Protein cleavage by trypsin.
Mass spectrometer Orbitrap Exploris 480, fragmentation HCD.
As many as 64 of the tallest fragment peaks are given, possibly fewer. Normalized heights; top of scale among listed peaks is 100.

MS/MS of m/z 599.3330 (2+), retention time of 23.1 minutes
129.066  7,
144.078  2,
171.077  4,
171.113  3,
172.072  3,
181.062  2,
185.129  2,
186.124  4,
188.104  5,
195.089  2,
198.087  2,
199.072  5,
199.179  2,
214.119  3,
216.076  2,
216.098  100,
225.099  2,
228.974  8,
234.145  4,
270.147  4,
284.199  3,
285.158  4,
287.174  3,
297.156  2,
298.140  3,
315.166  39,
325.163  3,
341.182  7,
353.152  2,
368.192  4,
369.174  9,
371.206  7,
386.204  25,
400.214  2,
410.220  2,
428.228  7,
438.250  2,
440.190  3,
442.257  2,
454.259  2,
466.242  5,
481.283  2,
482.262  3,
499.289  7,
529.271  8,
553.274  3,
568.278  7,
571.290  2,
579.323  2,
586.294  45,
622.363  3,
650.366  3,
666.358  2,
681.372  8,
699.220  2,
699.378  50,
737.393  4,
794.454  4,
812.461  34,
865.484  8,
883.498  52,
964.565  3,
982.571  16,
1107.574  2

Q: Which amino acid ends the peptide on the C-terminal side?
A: Lysine, written K.

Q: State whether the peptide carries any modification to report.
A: None.

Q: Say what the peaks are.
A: 234.145 [y2], 371.206 [y3], 428.228 [y4], 529.271 [y5], 586.294 [y6], 699.378 [y7], 812.461 [y8], 883.498 [y9], 442.257 [y9^2], 982.571 [y10], 216.098 [b2], 315.166 [b3], 386.204 [b4], 499.289 [b5], 410.220 [y4-H2O], 568.278 [y6-H2O], 681.372 [y7-H2O], 341.182 [y7-H2O^2], 794.454 [y8-H2O], 865.484 [y9-H2O], 964.565 [y10-H2O], 198.087 [b2-H2O], 199.072 [b2-NH3], 297.156 [b3-H2O], 298.140 [b3-NH3], 368.192 [b4-H2O], 369.174 [b4-NH3], 481.283 [b5-H2O], 482.262 [b5-NH3], 188.104 [a2], 287.174 [a3], 171.113 [int. VA], 185.129 [int. AI], 186.124 [int. NV-CO], 195.089 [int. GH], 214.119 [int. NV], 225.099 [int. HS], 284.199 [int. VAI], 285.158 [int. NVA]

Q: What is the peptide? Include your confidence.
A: TNVAIIGTGHSK (secure)

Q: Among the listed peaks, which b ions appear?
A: b2, b3, b4 and b5.

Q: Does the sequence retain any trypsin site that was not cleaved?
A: None present.

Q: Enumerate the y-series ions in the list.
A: y2, y3, y4, y5, y6, y7, y8, y9 and y10.

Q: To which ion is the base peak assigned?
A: It is b2 at m/z 216.098: the first 2 residues (TN), charge 1+.